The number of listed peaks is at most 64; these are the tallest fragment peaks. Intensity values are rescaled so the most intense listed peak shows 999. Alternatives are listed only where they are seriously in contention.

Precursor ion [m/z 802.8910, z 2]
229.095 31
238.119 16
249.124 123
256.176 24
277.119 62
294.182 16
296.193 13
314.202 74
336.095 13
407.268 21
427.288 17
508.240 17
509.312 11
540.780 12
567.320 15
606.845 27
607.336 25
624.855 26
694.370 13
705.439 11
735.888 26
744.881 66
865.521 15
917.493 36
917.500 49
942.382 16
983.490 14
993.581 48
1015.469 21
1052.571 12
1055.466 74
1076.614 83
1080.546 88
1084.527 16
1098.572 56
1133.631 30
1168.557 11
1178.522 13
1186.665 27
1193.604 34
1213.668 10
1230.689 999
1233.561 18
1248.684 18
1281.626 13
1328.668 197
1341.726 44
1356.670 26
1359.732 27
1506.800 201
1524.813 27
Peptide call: FEPGT(ph)QR(+6)FELYK(+4) [confident]
Precursor mass error: -0.4 ppm; Explained intensity: 62%; Bonds covered: 5 of 11; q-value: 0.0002
Annotation: 249.124 = a2+; 277.119 = b2+; 296.193 = y2-H2O+; 314.202 = y2+; 336.095 = internal PGT(ph); 427.288 = y3+; 567.320 = y9-H3PO4++; 865.521 = y6+; 993.581 = y7+; 1076.614 = y8-H3PO4+; 1133.631 = y9-H3PO4+; 1193.604 = b10-H3PO4+; 1230.689 = y10-H3PO4+; 1328.668 = y10+; 1356.670 = b11-H3PO4+; 1359.732 = y11-H3PO4+

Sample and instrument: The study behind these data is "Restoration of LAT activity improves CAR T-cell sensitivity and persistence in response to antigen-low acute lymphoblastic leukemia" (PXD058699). Species: Homo sapiens. The peptides result from digestion with trypsin. Source instrument: Q Exactive HF-X. Charge deconvolution was applied to those fragments whose charge was readable.